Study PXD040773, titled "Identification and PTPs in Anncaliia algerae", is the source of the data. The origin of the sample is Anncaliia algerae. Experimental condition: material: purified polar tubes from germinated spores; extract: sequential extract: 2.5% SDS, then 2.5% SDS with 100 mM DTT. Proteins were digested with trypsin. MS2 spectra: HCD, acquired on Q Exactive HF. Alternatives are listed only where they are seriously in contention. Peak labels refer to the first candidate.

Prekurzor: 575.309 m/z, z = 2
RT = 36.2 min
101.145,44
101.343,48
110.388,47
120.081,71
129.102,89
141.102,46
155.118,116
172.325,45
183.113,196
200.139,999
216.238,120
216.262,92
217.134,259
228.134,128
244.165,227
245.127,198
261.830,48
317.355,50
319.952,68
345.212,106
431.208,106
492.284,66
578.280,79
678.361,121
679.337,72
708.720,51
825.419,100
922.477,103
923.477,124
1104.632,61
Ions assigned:
y2 +PK	244.17
y3 +T	345.21
y4 +F	492.28
y5 +W	678.36
y6 +F	825.42
y7 +P	922.48
b2 +NL	228.13
y1-18	129.10
a2	200.14
int(PF-28)	217.13
int(PF)	245.13
int(PFW)	431.21
imm(F)	120.08
Shortlist:
1) NLPFWFTPK (confidence 99%)
Formula: C59H80N12O12 | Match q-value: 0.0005 | Source protein: Probable threonine--tRNA ligase, cytoplasmic (H312_02839, A0A059EYF6) | Residues: 465-473 | Residues whose order the peaks leave open: N1-L2, P8-K9